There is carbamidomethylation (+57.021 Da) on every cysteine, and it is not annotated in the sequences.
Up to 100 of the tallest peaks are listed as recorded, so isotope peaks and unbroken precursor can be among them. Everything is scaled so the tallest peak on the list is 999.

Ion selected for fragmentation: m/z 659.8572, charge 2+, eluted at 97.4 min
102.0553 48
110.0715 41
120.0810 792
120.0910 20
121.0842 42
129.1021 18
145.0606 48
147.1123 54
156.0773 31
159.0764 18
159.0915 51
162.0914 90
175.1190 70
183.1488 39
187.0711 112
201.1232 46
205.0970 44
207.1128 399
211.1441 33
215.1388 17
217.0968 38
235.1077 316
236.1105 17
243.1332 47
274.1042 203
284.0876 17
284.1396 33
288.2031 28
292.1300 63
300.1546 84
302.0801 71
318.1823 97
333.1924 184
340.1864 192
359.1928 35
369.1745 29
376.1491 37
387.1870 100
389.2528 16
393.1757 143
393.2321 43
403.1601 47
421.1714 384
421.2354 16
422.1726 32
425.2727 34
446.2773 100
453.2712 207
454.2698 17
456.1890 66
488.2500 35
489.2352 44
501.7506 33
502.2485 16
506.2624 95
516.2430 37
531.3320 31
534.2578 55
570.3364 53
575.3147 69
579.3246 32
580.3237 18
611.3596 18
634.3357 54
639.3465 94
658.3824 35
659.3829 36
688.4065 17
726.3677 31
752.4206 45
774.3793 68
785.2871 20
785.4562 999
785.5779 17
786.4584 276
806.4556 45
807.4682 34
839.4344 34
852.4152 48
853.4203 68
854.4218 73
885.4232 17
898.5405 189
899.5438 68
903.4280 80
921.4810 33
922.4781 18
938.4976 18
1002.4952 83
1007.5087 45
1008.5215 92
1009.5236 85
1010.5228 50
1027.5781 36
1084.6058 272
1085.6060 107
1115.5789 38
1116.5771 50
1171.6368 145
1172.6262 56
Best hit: FSGEIPIEIWK
ID confidence: 99%
Mods: none
Formula: C64H95N13O17
Monoisotopic mass: 1317.6969 Da
Mass error: +2.2 ppm
Intensity explained: 73%
Order not shown by the fragments: none
Matched peaks: 147.1123: y1 | 333.1924: y2 | 446.2773: y3 | 575.3147: y4 | 688.4065: y5 | 785.4562: y6 | 393.2321: y6^2+ | 898.5405: y7 | 1027.5781: y8 | 1084.6058: y9 | 1171.6368: y10 | 235.1077: b2 | 292.1300: b3 | 421.1714: b4 | 534.2578: b5 | 129.1021: y1-18 | 217.0968: b2-18 | 403.1601: b4-18 | 516.2430: b5-18 | 207.1128: a2 | 393.1757: a4 | 506.2624: a5 | 145.0606: SG internal | 159.0764: GE-28 internal | 183.1488: IP-28 internal | 187.0711: GE internal | 211.1441: IP internal | 215.1388: EI-28 internal | 243.1332: EI internal | 274.1042: SGE internal | 300.1546: GEI internal | 340.1864: EIP internal | 387.1870: SGEI internal | 453.2712: EIPI internal | 639.3465: PIEIW internal | 102.0553: immonium E | 120.0810: immonium F | 159.0915: immonium W | 121.0842: immonium F 13C | 236.1105: b2 13C | 422.1726: b4 13C | 786.4584: y6 13C | 899.5438: y7 13C | 1085.6060: y9 13C

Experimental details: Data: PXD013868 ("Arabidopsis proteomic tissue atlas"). Organism(s): Arabidopsis thaliana. Sample details: strain: Columbia-0; genotype: wild type. The peptides result from digestion with trypsin. Instrument used: Q Exactive HF. Fragmentation used: HCD.